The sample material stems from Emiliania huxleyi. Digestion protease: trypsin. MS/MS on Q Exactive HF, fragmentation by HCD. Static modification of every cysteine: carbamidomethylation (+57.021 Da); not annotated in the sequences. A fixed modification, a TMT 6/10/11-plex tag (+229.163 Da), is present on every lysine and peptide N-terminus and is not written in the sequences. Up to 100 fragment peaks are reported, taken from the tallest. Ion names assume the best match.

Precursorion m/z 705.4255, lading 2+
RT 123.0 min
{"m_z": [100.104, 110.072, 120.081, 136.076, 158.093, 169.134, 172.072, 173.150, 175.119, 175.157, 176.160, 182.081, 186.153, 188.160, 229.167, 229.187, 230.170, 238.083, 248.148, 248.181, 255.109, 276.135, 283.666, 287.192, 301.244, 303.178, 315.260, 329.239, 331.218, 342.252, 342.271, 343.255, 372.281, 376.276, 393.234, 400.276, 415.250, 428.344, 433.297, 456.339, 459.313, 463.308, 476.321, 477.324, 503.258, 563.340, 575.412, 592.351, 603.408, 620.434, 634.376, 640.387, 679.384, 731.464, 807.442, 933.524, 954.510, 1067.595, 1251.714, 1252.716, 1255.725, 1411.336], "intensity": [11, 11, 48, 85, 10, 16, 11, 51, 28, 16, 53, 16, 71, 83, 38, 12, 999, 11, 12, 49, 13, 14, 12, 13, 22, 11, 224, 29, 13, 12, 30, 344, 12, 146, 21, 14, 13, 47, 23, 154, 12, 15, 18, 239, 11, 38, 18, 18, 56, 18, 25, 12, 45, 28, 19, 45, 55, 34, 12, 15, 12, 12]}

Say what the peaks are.
376.276: y1 +K, 477.324: y2 +T, 592.351: y3 +D, 679.384: y4 +S, 807.442: y5 +Q, 954.510: y6 +F, 1067.595: y7 +I, 343.255: b1 +I, 456.339: b2 +I, 603.408: b3 +F, 731.464: b4 +Q, 933.524: b6 +SD, 459.313: y2-H2O, 315.260: a1, 428.344: a2, 575.412: a3, 276.135: FQ internal, 120.081: immonium F, 230.170: intact tag

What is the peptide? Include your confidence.
IIFQSDTK
Assignment confidence: 0.99

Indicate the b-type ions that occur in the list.
b1, b2, b3, b4 and b6.

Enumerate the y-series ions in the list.
y1, y2, y3, y4, y5, y6 and y7.

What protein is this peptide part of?
Acetyl-CoA carboxylase (EHUX00137_LOCUS42096, A0A7S3X210), residues 512 to 519.